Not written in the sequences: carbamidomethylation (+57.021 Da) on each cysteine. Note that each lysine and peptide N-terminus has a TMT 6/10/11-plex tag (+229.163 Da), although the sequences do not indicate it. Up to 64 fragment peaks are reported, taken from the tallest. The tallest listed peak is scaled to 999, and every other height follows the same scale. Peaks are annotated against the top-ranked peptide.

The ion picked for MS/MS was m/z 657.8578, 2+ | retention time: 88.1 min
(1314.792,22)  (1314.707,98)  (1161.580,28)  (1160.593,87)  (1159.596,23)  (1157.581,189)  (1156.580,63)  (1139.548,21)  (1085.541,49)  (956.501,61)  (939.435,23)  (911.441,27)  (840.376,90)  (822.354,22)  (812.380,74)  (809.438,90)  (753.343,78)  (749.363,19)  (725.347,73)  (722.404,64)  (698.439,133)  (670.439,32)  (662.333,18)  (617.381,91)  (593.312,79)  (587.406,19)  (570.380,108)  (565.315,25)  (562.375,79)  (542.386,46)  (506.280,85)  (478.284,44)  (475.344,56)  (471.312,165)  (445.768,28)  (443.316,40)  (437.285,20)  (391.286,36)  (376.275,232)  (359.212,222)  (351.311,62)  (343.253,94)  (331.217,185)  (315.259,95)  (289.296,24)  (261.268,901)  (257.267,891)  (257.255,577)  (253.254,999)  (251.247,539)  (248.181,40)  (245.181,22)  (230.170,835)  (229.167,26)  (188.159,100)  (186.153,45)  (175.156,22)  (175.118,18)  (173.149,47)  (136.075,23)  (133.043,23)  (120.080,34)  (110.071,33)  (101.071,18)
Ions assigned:
- y1, 376.275
- y2, 475.344
- y3, 562.375
- y4, 722.404
- y5, 809.438
- y6, 956.501
- b1, 359.212
- b2, 506.280
- b3, 593.312
- b4, 753.343
- b5, 840.376
- b6, 939.435
- a1, 331.217
- a2, 478.284
- a3, 565.315
- a4, 725.347
- a5, 812.380
- p, 1314.707
- F immonium, 120.080
- C(cam) immonium, 133.043
- tag ion, 230.170
Best hit: EFSCSVK [very high]
Chemical formula: C52[13C]8H97N11[15N]2O17S
Theoretical neutral mass: 1313.7055 Da
Mass error: -3.4 ppm
Share of listed intensity explained: 30%
Bond coverage: 6 of 6
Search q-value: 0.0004
Measured neutral mass: 1313.701 Da
Order not fixed by the main ion series: none

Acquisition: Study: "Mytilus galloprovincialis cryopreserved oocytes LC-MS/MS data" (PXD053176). The sample analysed here came from Mytilus galloprovincialis. Proteolytic enzyme: trypsin. The peptides were measured on LTQ Orbitrap Elite.